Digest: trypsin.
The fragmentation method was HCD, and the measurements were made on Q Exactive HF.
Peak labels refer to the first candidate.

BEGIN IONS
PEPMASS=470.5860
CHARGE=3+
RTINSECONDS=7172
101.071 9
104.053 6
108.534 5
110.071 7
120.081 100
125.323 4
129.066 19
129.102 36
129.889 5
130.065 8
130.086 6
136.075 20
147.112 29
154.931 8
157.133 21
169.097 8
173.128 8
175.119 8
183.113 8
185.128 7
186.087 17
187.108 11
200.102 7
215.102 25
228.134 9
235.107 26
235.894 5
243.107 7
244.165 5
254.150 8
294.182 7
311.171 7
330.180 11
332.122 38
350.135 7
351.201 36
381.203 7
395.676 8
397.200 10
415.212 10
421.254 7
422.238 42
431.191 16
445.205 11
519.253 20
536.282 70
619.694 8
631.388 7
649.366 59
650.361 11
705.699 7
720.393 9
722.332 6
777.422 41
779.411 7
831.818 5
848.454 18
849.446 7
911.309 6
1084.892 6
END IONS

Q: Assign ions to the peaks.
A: y1 (147.112), y2 (294.182), y3 (351.201), y4 (422.238), y5 (536.282), y6 (649.366), y7 (720.393), y8 (777.422), y9 (848.454), b2 (215.102), y1-H2O (129.102), y1-NH3 (130.086), y5-NH3 (519.253), b4-H2O (431.191), a2 (187.108), AG-CO internal (101.071), AG internal (129.066), LA-CO internal (157.133), LA internal (185.128), NA internal (186.087), AGA internal (200.102), LN internal (228.134), FS internal (235.107), NAG internal (243.107), DFS-H2O internal (332.122), DFS internal (350.135), Imm-F (120.081)

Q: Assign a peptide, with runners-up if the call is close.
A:
1) VDFSLAGALNAGFK 99%

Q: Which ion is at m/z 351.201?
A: The signal at m/z 351.201 corresponds to y3, namely the last 3 residues (GFK), charge 1+.

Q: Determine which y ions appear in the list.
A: y1, y2, y3, y4, y5, y6, y7, y8 and y9.

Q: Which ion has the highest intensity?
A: Ion Imm-F is the peak at m/z 120.081: the immonium ion of phenylalanine.

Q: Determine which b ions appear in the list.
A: b2.